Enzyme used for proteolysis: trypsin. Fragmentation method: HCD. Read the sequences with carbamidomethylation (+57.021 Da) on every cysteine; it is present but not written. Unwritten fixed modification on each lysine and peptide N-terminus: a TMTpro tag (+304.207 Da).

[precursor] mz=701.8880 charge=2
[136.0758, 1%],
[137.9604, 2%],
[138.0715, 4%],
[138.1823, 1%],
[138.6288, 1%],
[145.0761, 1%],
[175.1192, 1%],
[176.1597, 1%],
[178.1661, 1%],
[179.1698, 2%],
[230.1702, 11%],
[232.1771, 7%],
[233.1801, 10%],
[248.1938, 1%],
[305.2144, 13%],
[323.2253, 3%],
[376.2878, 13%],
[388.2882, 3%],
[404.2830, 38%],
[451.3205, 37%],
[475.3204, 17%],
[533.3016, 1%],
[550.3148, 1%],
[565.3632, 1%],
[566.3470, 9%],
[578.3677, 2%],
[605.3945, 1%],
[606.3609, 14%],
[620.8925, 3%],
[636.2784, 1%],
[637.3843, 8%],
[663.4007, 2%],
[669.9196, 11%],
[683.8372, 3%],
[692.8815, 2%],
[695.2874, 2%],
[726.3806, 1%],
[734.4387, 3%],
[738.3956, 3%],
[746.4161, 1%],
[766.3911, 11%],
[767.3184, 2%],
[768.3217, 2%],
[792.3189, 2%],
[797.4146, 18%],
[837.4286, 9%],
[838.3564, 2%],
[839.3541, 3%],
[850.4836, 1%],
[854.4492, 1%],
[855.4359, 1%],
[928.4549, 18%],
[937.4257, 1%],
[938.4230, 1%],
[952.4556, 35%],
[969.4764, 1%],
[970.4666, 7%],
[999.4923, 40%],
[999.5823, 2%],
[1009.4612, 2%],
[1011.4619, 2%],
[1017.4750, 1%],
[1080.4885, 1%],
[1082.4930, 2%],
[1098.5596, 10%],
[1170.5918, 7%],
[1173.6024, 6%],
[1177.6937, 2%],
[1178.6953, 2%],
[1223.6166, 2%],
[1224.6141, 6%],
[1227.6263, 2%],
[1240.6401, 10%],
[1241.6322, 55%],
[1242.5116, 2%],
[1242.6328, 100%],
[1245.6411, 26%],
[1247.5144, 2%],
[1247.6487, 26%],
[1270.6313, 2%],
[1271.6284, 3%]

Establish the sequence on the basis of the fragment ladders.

Neutral precursor mass: 1401.761 Da, from m/z 701.8880 at charge 2+.

y ladder, starting at 19.018 for water plus a proton, read from the C-terminus:
y1 451.3205: +432.3027 = K(+304.21)
y2 566.3470: +115.0265 = D
y3 637.3843: +71.0373 = A
y4 797.4146: +160.0303 = C(+57.02)
y5 928.4549: +131.0403 = M
y6 999.4923: +71.0374 = A
Mass difference, last y ion to MH+: 403.28 = V with the terminal +304.21

b series, N-terminal residue first, counted from a proton (1.007):
b1 404.2830: +403.2757 = V with the terminal +304.21
b2 475.3204: +71.0374 = A
b3 606.3609: +131.0405 = M
b4 766.3911: +160.0302 = C(+57.02)
b5 837.4286: +71.0375 = A
b6 952.4556: +115.0270 = D
From the last b ion to the whole peptide (MH+, less water): 432.30 = K(+304.21)

Record: peptide VAMCADK, matched; mass 1401.761 Da, calculated.

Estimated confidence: 99%
Fragment assignments:
cleaved tag: 305.2144
a1+: 376.2878
b1+: 404.2830
y1+: 451.3205
b2+: 475.3204
y2+: 566.3470
a3+: 578.3677
b3+: 606.3609
y3+: 637.3843
p-H2O++: 692.8815
a4+: 738.3956
b4+: 766.3911
y4+: 797.4146
b5+: 837.4286
y5+: 928.4549
b6+: 952.4556
y6+: 999.4923